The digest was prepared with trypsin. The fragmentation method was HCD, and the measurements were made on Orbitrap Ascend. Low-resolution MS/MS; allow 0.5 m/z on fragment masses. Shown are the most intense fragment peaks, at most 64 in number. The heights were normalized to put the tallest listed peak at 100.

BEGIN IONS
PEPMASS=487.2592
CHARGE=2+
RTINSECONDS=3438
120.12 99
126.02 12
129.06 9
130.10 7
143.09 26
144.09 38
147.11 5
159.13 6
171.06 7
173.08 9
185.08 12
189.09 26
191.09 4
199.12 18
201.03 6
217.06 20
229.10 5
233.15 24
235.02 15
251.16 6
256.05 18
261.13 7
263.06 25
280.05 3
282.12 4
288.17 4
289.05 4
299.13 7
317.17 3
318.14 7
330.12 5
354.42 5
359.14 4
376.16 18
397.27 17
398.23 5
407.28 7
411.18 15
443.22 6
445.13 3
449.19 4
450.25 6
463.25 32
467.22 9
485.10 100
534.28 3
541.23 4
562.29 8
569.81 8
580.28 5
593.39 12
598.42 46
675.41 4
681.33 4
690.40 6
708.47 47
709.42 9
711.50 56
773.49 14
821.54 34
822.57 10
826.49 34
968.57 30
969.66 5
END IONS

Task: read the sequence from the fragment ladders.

In neutral form, the 2+ precursor at m/z 487.2592 has a mass of 972.504 Da.

y series, reading in from the C-terminus, initial value water plus a proton (19.018):
y ion 185.08: +166.06 = a stretch that the mass alone does not identify
y ion 299.13: +114.05 = N
y ion 485.10: +185.97 = W
y ion 598.42: +113.32 = L/I
y ion 711.50: +113.08 = L/I
y ion 826.49: +114.99 = D
Delta (MH+ - last y): 147.02 = F

b ions in order from the N-terminus, measured from a proton (1.007):
b2 263.06: +262.05 = a gap, perhaps D + F, or D + M(+15.99), or M + M, or V + Y
b3 376.16: +113.10 = L/I
b5 675.41: +299.25 = a gap, perhaps L/I + W
MH+ - H2O - last b ion: 280.09 = a stretch that the mass alone does not identify

From these steps alone: FDLLWN[gap 166.06]. Mass does not tell L from I, so L stands for either.

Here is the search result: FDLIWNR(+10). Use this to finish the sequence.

Gap 166.06 -> R(+10) (166.109)
Whole peptide: calculated 972.506 Da, measured 972.504.

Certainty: secure
Annotation: 185.08: y1+; 299.13: y2+; 485.10: y3+; 598.42: y4+; 711.50: y5+; 826.49: y6+; 263.06: b2+; 376.16: b3+; 675.41: b5+; 282.12: y2-NH3+; 467.22: y3-H2O+; 580.28: y4-H2O+; 235.02: a2+; 159.13: immonium W